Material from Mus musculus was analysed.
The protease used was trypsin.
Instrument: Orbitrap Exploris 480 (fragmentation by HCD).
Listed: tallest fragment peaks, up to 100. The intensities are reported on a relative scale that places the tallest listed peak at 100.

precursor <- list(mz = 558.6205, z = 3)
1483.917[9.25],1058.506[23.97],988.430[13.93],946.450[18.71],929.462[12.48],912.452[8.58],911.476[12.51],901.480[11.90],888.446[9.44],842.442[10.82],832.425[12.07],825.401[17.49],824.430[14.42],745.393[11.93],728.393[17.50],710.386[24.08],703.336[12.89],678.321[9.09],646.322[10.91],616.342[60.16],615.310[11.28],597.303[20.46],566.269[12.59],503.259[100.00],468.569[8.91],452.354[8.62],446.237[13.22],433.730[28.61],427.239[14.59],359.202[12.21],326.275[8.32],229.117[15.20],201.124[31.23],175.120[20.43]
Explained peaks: 175.120 -> y1 | 359.202 -> y3 | 446.237 -> y4 | 503.259 -> y5 | 597.303 -> b5-H2O | 615.310 -> b5 | 616.342 -> y6 | 710.386 -> b6-H2O | 728.393 -> b6 | 745.393 -> y7 | 824.430 -> b7-H2O | 825.401 -> b7-NH3 | 832.425 -> y8 | 842.442 -> b7 | 901.480 -> a8 | 911.476 -> b8-H2O | 912.452 -> b8-NH3 | 929.462 -> b8 | 946.450 -> y9 | 1058.506 -> b9
Rank 1: ETDRLINSELGSPSR
Confidence in the match: secure, 99%
Modifications: none
Molecular formula: C68H116N22O27
Calculated monoisotopic mass: 1672.8380 Da
Error: +1.0 ppm
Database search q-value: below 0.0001
Protein match: Heparan-alpha-glucosaminide N-acetyltransferase (Hgsnat, Q3UDW8)
Position in protein: 227-241
Precursor neutral mass: 1672.840 Da
Order not fixed by the main ion series: E1-L5, P13-S14